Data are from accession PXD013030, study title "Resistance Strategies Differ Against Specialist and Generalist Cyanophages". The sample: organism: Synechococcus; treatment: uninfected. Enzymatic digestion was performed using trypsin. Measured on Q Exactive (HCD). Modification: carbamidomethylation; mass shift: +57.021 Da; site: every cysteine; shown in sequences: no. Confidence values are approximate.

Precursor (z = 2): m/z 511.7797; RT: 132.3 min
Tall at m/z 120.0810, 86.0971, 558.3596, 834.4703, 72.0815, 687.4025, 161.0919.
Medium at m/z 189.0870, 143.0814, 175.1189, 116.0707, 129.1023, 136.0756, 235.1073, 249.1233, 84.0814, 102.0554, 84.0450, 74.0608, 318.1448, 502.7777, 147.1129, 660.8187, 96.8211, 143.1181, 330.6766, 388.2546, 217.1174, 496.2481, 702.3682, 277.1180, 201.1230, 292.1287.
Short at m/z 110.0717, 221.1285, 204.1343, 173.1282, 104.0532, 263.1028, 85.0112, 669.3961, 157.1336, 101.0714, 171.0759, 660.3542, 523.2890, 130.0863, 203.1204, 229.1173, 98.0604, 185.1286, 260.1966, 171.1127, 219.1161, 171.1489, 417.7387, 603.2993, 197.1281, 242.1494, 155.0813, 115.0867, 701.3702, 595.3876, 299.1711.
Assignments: 74.0608 imm(T), 84.0450 imm(E-H2O), 84.0814 imm(K-NH3), 86.0971 imm(L/I), 102.0554 imm(E), 120.0810 imm(F), 129.1023 y1-H2O, 130.0863 y1-NH3, 143.1181 internal GL-CO, 147.1129 y1, 157.1336 internal AL-CO, 161.0919 a2, 171.0759 b2-H2O, 171.1127 internal GL, 185.1286 internal AL, 189.0870 b2, 221.1285 internal TF-CO, 242.1494 internal LGA, 249.1233 internal TF, 260.1966 y2, 277.1180 internal FE, 299.1711 internal GLGA, 318.1448 b3-H2O, 388.2546 y4, 417.7387 y8^2, 502.7777 parent-H2O^2, 558.3596 y6, 669.3961 y7-H2O, 687.4025 y7, 834.4703 y8
First choice: STFEGLGALK (0.99)
Mods: none | Theoretical neutral mass: 1021.5444 Da | Explained intensity: 61% | Cleavages seen: 6 of 9